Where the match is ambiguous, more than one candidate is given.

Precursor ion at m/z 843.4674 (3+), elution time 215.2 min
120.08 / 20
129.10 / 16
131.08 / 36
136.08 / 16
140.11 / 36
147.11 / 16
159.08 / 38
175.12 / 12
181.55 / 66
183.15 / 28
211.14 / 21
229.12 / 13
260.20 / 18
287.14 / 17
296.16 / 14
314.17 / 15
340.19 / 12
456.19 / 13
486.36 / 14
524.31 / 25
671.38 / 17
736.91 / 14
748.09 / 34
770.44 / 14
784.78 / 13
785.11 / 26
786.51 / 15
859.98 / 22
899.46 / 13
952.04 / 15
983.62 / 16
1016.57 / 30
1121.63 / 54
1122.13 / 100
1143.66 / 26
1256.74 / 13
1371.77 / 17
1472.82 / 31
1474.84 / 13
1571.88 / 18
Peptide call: SAQPIEK[Propionyl]FVTDIDELGKDLLLK [90%]
Modifications: propionylation on K7; Formula: C115H190N26O37; Monoisotopic mass: 2527.3785 Da; Precursor error: +0.7 ppm; Intensity explained: 76%; Bonds covered: 14 of 21; Source protein: Cyclin-dependent kinase 6 (CDK6, Q00534); Organism: Homo sapiens; Precursor neutral mass: 2527.380 Da; Order not fixed by the main ion series: S1-A2, P4-I5, D13-L15, G16-D18
Peak annotations:
- 147.11: y1
- 260.20: y2
- 486.36: y4
- 786.51: y7
- 1143.66: y10
- 1256.74: y11
- 1371.77: y12
- 1472.82: y13
- 736.91: y13 2+
- 1571.88: y14
- 859.98: y15 2+
- 952.04: y16 2+
- 1016.57: y17 2+
- 1121.63: y19 2+
- 748.09: y19 3+
- 159.08: b2
- 287.14: b3
- 129.10: y1-H2O
- 131.08: a2
- 183.15: internal PI-CO
- 211.14: internal PI
- 229.12: internal DI
- 296.16: internal EK[Propionyl]-H2O
- 314.17: internal EK[Propionyl]
- 340.19: internal PIE
- 524.31: internal PIEK[Propionyl]
- 671.38: internal PIEK[Propionyl]F
- 770.44: internal PIEK[Propionyl]FV
- 120.08: imm(F)
- 1122.13: y19 2+ M+1

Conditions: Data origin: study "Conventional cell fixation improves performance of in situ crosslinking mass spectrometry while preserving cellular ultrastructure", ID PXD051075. The study covers Escherichia coli and Homo sapiens. Sample conditions: strain: A549; material: cells; treatment: no fixation; dose: 1 mM labeling reagent; time: 30 min labeling; medium: Ham's F-12K with 10% FBS. The proteins were cleaved with trypsin. Acquired on Orbitrap Eclipse with HCD.